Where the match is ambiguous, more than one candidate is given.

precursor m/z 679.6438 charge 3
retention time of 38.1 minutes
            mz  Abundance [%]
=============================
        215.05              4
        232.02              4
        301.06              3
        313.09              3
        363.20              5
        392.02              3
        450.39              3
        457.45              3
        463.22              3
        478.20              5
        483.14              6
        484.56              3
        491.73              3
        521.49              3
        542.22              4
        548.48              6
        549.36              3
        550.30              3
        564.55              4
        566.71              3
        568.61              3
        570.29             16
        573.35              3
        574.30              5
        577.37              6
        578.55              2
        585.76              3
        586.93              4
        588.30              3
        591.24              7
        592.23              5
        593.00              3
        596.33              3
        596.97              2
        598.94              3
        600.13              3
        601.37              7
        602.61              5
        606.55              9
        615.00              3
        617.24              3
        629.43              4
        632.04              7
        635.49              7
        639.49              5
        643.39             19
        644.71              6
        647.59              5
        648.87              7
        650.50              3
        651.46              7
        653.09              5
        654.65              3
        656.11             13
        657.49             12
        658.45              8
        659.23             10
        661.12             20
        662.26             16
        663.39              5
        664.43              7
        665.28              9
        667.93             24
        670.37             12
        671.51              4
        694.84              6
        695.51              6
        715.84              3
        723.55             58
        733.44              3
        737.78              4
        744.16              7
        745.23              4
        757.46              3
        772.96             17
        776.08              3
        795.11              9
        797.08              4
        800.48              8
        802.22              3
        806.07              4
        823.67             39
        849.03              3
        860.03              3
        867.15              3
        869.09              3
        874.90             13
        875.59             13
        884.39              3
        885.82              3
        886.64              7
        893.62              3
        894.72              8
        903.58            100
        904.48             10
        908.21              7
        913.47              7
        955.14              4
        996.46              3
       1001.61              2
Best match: AC[+57.0215]C[+57.0215]TVSTSQELH[+57.0215]KDTSR [low]; alternatively AC[+57.0215]C[+57.0215]TVSTSQELHK[+57.0215]DTSR [very low]
Peak identities for the leading candidate:
* 903.58 = y15^2+
* 723.55 = y12^2+
* 823.67 = y14^2+
* 661.12 = b6-H2O
* 772.96 = y13^2+
* 656.11 = y16^3+
* 606.55 = y5
* 800.48 = y6
* 913.47 = y7
* 363.20 = y3
* 478.20 = y4
* 232.02 = b2
* 392.02 = b3

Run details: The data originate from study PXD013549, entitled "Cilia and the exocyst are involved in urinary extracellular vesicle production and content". The biological material was derived from Canis lupus familiaris. The study asks how the exocyst subunit Exoc5, needed for ciliogenesis, affects the number and protein content of extracellular vesicles released by kidney tubule (MDCK) cells. Vesicles from control, Exoc5 knockdown and EXOC5 overexpressing MDCK cells, each in triplicate, were analysed by shotgun proteomics. EVs from conditioned medium isolated by differential ultracentrifugation (143,000 x g); reduced, alkylated, trypsin-digested with deoxycholate, Strata-X cleanup; nano-LC C18 5–50% acetonitrile gradient on Orbitrap Elite. The sample: strain: MDCK; material: extracellular vesicles from conditioned medium; medium: MEM with 5% exosome-depleted FBS; extract: ultracentrifugation pellet, tryptic digest. The peptides result from digestion with trypsin. Mass spectrometer used: LTQ Orbitrap Elite. MS2 resolution: low (0.5 m/z tolerance).